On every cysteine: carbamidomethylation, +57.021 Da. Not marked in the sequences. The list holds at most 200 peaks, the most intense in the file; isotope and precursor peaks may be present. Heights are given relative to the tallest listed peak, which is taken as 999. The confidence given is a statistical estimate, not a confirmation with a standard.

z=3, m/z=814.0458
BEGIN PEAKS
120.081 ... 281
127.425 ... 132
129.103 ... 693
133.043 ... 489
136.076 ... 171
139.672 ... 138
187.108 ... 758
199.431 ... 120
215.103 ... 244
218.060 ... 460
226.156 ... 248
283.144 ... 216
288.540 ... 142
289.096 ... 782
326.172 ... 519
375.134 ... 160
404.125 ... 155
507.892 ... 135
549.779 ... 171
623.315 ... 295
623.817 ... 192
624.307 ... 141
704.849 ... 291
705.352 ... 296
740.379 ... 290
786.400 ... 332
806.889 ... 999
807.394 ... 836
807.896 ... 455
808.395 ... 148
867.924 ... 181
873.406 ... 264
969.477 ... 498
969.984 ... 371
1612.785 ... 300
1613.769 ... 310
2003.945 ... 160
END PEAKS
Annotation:
120.081 → immonium F
133.043 → immonium C(cam)
136.076 → immonium Y
187.108 → a2
215.103 → b2
289.096 → internal CGA
326.172 → internal PLD
375.134 → b3
740.379 → y5
806.889 → y13^2
807.394 → y13^2 isotope
807.896 → y13^2 2nd isotope
808.395 → y13^2 3rd isotope
969.477 → y16^2
969.984 → y16^2 isotope
1612.785 → y13
Candidate: DVCGAPLDPGPCRASFPKFYW (confidence 90%)
Molecular formula: C112H158N28O30S2
Calculated monoisotopic mass: 2439.1140 Da
Share of listed intensity explained: 59%
Backbone bonds with an ion: 5 of 20
Protein match: Hemolin (LOC113507179, A0A7E5WY89)
Protein's organism: Trichoplusia ni
Observed mass: 2439.116 Da

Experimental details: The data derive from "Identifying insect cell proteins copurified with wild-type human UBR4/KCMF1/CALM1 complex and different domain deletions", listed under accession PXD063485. The sample comes from Trichoplusia ni. Sample details: strain: High Five cells; material: purified recombinant human UBR4/KCMF1/CALM1 complex with copurified insect proteins; extract: HisTrap affinity and size-exclusion purification. The proteins underwent Asp-N digestion. The peptide ions were fragmented by HCD; the mass spectrometer was Orbitrap Exploris 480.